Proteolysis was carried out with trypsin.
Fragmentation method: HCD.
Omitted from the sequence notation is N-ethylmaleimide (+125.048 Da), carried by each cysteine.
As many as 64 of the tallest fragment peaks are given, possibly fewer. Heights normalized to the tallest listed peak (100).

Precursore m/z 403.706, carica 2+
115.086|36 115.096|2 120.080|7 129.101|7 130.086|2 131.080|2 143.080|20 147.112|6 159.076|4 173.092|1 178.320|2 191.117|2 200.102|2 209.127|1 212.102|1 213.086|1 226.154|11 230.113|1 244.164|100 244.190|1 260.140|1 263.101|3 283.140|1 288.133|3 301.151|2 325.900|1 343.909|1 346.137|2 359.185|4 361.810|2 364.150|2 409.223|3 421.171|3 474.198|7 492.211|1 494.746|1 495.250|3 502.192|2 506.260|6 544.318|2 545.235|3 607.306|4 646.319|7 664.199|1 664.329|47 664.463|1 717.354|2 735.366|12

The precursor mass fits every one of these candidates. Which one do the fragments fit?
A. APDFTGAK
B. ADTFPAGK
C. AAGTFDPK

Result: C, AAGTFDPK.

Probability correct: 99%
Fragment assignments: [(115.086, "a2"), (120.080, "Imm-F"), (129.101, "y1-H2O"), (130.086, "y1-NH3"), (131.080, "internal GT-CO"), (143.080, "b2"), (147.112, "y1"), (159.076, "internal GT"), (200.102, "b3"), (212.102, "internal AGT-H2O"), (213.086, "internal DP"), (226.154, "y2-H2O"), (230.113, "internal AGT"), (244.164, "y2"), (263.101, "internal FD"), (283.140, "b4-H2O"), (301.151, "b4"), (346.137, "internal TFD-H2O"), (359.185, "y7-H2O²⁺"), (364.150, "internal TFD"), (421.171, "internal GTFD"), (506.260, "y4"), (545.235, "b6-H2O"), (607.306, "y5"), (646.319, "y6-H2O"), (664.329, "y6"), (717.354, "y7-H2O"), (735.366, "y7")]